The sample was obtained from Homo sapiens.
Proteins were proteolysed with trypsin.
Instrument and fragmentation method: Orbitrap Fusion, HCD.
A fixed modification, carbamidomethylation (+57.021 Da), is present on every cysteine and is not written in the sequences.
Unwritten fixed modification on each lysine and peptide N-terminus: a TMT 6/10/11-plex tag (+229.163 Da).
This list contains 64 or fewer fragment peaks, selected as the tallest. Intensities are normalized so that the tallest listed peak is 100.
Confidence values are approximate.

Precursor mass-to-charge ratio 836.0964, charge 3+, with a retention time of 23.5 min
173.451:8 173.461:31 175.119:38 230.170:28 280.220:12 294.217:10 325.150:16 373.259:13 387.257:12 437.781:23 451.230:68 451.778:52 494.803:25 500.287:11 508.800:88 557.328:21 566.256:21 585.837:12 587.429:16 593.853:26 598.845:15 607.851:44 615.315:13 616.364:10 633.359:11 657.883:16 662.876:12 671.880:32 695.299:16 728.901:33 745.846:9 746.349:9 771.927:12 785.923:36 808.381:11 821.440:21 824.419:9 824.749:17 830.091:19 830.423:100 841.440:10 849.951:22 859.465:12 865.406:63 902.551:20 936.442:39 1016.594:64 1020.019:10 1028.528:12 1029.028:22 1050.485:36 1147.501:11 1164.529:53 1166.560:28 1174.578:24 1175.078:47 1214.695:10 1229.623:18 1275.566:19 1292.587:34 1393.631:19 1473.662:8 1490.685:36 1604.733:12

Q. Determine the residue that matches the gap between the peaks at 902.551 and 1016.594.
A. The step is 114.043; asparagine (N) has residue mass 114.043 and matches it.

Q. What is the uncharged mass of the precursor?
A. The expression (m/z − 1.00728) × 3 evaluates to 2505.267 Da.

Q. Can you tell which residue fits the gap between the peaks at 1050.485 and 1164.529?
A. Here the gap is 114.044, a match for asparagine (N) with its residue mass of 114.043.

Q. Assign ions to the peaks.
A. 175.119 (y1 +R), 451.230 (y3 +FE), 566.256 (y4 +D), 695.299 (y5 +E), 808.381 (y6 +L), 865.406 (y7 +G), 936.442 (y8 +A), 1050.485 (y9 +N), 1164.529 (y10 +N), 1292.587 (y11 +Q), 1393.631 (y12 +T), 1490.685 (y13 +P), 745.846 (y13++), 1604.733 (y14 +N), 587.429 (b1 +K), 294.217 (b1++), 387.257 (b2++ +W), 902.551 (b3 +E), 451.778 (b3++), 1016.594 (b4 +N), 508.800 (b4++), 557.328 (b5++ +P), 1214.695 (b6 +T), 607.851 (b6++), 671.880 (b7++ +Q), 728.901 (b8++ +N), 785.923 (b9++ +N), 821.440 (b10++ +A), 849.951 (b11++ +G), 1028.528 (b14++ +LED), 1147.501 (y10-NH3), 1275.566 (y11-NH3), 1473.662 (y13-NH3), 500.287 (b4-NH3++), 598.845 (b6-H2O++), 662.876 (b7-H2O++), 841.440 (b11-NH3++), 1020.019 (b14-NH3++), 830.091 (p-H2O+++), 830.423 (p-NH3+++), 230.170 (whole tag), 746.349 (y13++ M+1), 1029.028 (b14++ M+1)

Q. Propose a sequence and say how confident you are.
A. KWENPTQNNAGLEDFER [0.99]

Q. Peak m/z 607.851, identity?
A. m/z 607.851 is labelled b6++, which refers to the first 6 residues (KWENPT), charge 2+.

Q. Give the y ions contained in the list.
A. y1, y3, y4, y5, y6, y7, y8, y9, y10, y11, y12, y13 and y14.

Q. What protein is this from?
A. cAMP-dependent protein kinase catalytic subunit beta (PRKACB, P22694), residues 30 to 46.

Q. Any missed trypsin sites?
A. 1, namely after K1.